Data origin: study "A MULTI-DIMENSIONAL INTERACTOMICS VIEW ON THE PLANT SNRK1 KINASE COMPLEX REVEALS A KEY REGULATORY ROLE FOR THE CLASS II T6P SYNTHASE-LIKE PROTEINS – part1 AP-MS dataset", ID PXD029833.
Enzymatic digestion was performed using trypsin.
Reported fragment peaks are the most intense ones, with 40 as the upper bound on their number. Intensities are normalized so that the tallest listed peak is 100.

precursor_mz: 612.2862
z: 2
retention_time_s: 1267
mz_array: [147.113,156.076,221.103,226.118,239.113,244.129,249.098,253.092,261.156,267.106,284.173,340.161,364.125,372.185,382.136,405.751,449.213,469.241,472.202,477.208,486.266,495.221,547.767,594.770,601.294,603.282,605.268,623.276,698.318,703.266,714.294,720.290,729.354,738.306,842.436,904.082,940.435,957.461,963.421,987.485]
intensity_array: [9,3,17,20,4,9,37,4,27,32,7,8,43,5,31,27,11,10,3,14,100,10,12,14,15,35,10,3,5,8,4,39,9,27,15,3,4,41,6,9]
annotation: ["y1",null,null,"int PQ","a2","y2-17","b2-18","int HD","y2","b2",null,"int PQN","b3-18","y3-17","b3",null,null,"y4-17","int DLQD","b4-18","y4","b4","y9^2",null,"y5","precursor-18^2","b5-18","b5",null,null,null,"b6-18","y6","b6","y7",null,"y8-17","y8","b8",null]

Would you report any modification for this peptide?
No.

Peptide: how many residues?
Number of residues: 10.

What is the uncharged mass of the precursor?
Subtract 1.00728 from the m/z and multiply the result by 2: 1222.558 Da.

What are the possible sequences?
EHDLQDPQNK [0.99]

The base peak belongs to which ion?
The peak at m/z 486.266 belongs to y4, i.e. the last 4 residues (PQNK), charge 1+.

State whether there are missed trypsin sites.
Missed cleavages: none.

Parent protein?
(thale cress) hypothetical protein (At4g34290, A0A178UX40), residues 102 to 111 (not unique: other genes encoding it, 6).